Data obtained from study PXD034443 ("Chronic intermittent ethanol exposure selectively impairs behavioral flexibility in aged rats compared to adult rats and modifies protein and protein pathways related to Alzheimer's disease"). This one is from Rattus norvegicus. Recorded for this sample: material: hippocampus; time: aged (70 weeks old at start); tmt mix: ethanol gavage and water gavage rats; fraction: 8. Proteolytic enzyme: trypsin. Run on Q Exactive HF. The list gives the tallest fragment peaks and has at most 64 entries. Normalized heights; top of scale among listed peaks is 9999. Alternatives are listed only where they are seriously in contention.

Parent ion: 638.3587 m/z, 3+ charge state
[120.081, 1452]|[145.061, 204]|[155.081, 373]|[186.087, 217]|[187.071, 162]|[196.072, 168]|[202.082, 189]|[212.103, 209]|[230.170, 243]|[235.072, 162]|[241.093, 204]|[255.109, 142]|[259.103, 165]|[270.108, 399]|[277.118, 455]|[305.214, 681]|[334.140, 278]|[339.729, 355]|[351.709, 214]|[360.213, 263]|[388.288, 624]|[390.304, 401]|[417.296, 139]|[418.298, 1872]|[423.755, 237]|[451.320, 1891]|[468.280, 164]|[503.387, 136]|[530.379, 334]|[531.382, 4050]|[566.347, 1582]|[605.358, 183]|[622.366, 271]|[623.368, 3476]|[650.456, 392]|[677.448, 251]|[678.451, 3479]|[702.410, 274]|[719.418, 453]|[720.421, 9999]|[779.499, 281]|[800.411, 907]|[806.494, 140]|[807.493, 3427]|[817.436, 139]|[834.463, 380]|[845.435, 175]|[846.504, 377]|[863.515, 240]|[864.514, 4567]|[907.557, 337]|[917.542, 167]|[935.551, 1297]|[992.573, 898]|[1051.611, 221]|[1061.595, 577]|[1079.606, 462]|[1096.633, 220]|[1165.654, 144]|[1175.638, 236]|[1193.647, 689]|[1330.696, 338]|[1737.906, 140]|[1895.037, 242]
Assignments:
120.081 → imm(F)
145.061 → int GS
155.081 → int PG
186.087 → int GAG
187.071 → int EG
202.082 → int SN
212.103 → int NP
241.093 → int GSN-H2O
259.103 → int GSN
270.108 → int PGD
277.118 → int FE
305.214 → tag ion
334.140 → int FEG
351.709 → y4-H2O++
390.304 → a1
418.298 → b1
451.320 → y1
503.387 → a2
531.382 → b2
566.347 → y2
605.358 → y3-H2O
623.368 → y3
650.456 → a3
678.451 → b3
702.410 → y4-H2O
720.421 → y4
779.499 → a4
807.493 → b4
817.436 → y5-NH3
834.463 → y5
846.504 → b5-H2O
864.514 → b5
907.557 → a6
917.542 → b6-H2O
935.551 → b6
992.573 → b7
1051.611 → a8
1061.595 → b8-H2O
1079.606 → b8
1165.654 → a9
1175.638 → b9-H2O
1193.647 → b9
1330.696 → b11-NH3
Sequence: [TMTpro]-LLFEGAGSNPGDK[TMTpro]
How sure: confident
Formula: C73[13C]14H139N17[15N]4O26; Calculated mass: 1912.0551 Da; Precursor error: -0.4 ppm; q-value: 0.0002; From protein: ATPase H+ transporting V0 subunit D1 (Atp6v0d1, F7FFW7); Protein's organism: Rattus norvegicus; Precursor neutral mass: 1912.054 Da